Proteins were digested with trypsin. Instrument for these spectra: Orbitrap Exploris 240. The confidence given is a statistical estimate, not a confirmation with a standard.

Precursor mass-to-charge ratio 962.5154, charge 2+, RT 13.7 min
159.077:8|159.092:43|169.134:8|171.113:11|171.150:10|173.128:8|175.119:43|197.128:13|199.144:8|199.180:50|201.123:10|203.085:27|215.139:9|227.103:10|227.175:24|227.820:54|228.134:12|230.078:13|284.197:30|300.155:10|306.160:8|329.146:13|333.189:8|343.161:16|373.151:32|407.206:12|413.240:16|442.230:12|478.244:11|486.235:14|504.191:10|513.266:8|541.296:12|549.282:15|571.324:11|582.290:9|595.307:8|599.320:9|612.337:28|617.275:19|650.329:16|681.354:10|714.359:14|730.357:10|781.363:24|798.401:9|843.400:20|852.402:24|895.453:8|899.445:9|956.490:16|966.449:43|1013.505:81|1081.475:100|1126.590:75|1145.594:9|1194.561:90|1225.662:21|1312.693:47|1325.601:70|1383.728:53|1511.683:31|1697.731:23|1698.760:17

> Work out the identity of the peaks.
1013.505 (y(9)), 1126.590 (y(10)), 1383.728 (y(13)), 1312.693 (y(12)), 175.119 (y(1)), 284.197 (internal IGI), 612.337 (b(6)), 1225.662 (y(11)), 843.400 (y(7)), 413.240 (internal IGIE), 956.490 (y(8)), 343.161 (internal DNL), 549.282 (y(5)-18), 714.359 (y(6)), 329.146 (internal VDN), 541.296 (b(5)), 442.230 (internal VDNL), 681.354 (b(7)-18), 171.150 (a(2)), 300.155 (internal GIE), 595.307 (b(6)-17), 333.189 (y(3)), 199.144 (b(2))

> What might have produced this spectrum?
VVDNLASVIGIEFYAASR (confidence 99%)

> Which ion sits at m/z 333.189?
m/z 333.189 = y(3); the last 3 residues (ASR), charge 1+.

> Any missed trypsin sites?
No missed sites.